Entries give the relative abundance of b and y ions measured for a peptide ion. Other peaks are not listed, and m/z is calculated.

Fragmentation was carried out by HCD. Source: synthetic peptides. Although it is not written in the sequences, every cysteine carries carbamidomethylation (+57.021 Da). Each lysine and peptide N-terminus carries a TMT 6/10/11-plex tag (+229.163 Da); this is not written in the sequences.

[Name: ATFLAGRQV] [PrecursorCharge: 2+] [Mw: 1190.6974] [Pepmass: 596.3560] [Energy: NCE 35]
peak_mz      Abund (%)    annotation
--------------------------------------
118.086      7            y1
246.145      22           y2
301.207      100          b1
402.255      58           b2
459.267      15           y4
473.787      65           b7^2
530.305      30           y5
537.817      6            b8^2
549.323      84           b3
643.389      16           y6
662.407      69           b4
733.445      37           b5
790.457      39           y7
891.505      16           y8
END

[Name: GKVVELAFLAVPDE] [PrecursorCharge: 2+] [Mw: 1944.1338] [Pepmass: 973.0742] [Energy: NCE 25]
peak_mz      Abund (%)    annotation
--------------------------------------
263.087      1            y2
360.140      34           y3
459.209      5            y4
578.379      4            b7^2
651.913      10           b8^2
708.455      25           b9^2
743.974      100          b10^2
793.508      77           b11^2
899.548      1            b13^2
1586.008     1            b11
END

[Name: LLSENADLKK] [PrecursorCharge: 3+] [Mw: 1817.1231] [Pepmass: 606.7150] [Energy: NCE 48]
peak_mz      Abund (%)    annotation
--------------------------------------
343.254      100          b1
367.270      4            y2^2
376.276      55           y1
423.812      25           y3^2
456.338      33           b2
481.326      1            y4^2
516.845      2            y5^2
543.370      17           b3
573.866      2            y6^2
672.413      13           b4
681.903      2            y8^2
733.534      4            y2
738.445      2            y9^2
786.456      11           b5
846.618      5            y3
857.493      4            b6
961.645      2            y4
972.520      19           b7
1032.682     1            y5
1085.604     2            b8
END

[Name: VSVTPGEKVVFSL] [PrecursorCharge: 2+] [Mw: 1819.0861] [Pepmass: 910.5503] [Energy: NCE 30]
peak_mz      Abund (%)    annotation
--------------------------------------
219.134      1            y2
329.239      38           b1
416.271      19           b2
515.339      29           b3
602.861      1            y9^2
616.387      52           b4
628.884      21           b8^2
653.384      2            y10^2
678.419      51           b9^2
713.440      2            b5
727.953      100          b10^2
770.461      2            b6
801.487      85           b11^2
845.003      51           b12^2
899.504      9            b7
921.597      11           y6
1050.640     2            y7
1107.661     4            y8
1204.714     62           y9
1256.761     2            b8
1305.762     27           y10
1355.830     2            b9
1404.830     7            y11
1491.862     26           y12
END

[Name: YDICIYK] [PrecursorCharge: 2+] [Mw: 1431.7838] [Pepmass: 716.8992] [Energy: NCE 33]
peak_mz      Abund (%)    annotation
--------------------------------------
376.276      37           y1
393.234      27           b1
508.260      100          b2
539.339      45           y2
621.345      26           b3
652.423      19           y3
781.375      37           b4
812.454      33           y4
894.459      21           b5
925.538      35           y5
1040.565     19           y6
1057.523     11           b6
END

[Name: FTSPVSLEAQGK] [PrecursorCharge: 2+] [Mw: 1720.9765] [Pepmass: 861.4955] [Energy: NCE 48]
peak_mz      Abund (%)    annotation
--------------------------------------
376.276      27           y1
377.239      100          b1
433.297      52           y2
478.286      63           b2
561.356      19           y3
565.318      65           b3
632.393      22           y4
662.371      3            b4
761.435      28           y5
848.472      18           b6
874.520      4            y6
961.552      9            y7
1060.620     2            y8
1090.598     6            b8
1157.673     3            y9
END

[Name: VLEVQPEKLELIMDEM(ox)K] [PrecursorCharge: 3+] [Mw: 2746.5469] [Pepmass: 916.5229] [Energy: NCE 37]
peak_mz      Abund (%)    annotation
--------------------------------------
329.239      74           b1
376.276      36           y1
442.323      34           b2
523.311      6            y2
571.365      93           b3
652.354      15           y3
670.434      56           b4
691.426      48           b8^2
747.968      30           b9^2
767.381      8            y4
798.492      100          b5
812.490      94           b10^2
862.491      7            y10^2
869.032      71           b11^2
925.574      49           b12^2
975.538      15           y12^2
991.094      14           b13^2
1011.505     7            y6
1024.588     14           b7
1039.568     5            y13^2
1048.608     51           b14^2
1089.102     5            y14^2
1113.129     18           b15^2
1124.589     6            y7
1153.623     5            y15^2
1186.646     3            b16^2
1210.165     8            y16^2
1253.632     5            y8
1366.716     3            y9
1381.846     3            b8
1623.972     3            b10
END

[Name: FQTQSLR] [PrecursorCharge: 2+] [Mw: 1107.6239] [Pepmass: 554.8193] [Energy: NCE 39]
peak_mz      Abund (%)    annotation
--------------------------------------
175.119      100          y1
288.203      10           y2
375.235      7            y3
377.239      29           b1
503.294      6            y4
505.297      33           b2
604.341      10           y5
606.345      22           b3
732.400      17           y6
734.403      25           b4
821.435      28           b5
934.520      10           b6
END

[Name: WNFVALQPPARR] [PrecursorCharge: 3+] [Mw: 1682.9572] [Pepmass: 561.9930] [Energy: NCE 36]
peak_mz      Abund (%)    annotation
--------------------------------------
175.119      45           y1
250.159      7            y4^2
298.685      52           y5^2
331.220      3            y2
362.714      3            y6^2
402.257      2            y3
416.250      8            b1
419.256      5            y7^2
454.775      5            y8^2
499.310      22           y4
504.309      1            y9^2
530.292      48           b2
577.843      3            y10^2
596.363      82           y5
634.865      8            y11^2
677.361      73           b3
724.421      11           y6
755.430      14           b11^2
776.429      48           b4
837.505      6            y7
847.466      100          b5
908.542      8            y8
960.550      32           b6
1007.611     1            y9
1088.609     11           b7
1268.722     1            y11
END

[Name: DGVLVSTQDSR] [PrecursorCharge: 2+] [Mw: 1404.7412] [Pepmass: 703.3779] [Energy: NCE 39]
peak_mz      Abund (%)    annotation
--------------------------------------
175.119      28           y1
262.151      100          y2
345.197      16           b1
377.178      6            y3
402.219      15           b2
501.287      42           b3
606.284      6            y5
614.371      43           b4
693.316      10           y6
713.440      25           b5
792.385      9            y7
800.472      7            b6
905.469      6            y8
1061.559     23           y10
1144.605     19           b9
END

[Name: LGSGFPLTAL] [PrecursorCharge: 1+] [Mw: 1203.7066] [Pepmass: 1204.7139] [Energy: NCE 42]
peak_mz      Abund (%)    annotation
--------------------------------------
132.102      1            y1
203.139      3            y2
304.187      2            y3
343.254      46           b1
400.276      39           b2
487.308      64           b3
514.324      6            y5
544.329      100          b4
691.398      42           b5
788.450      3            b6
901.534      4            b7
END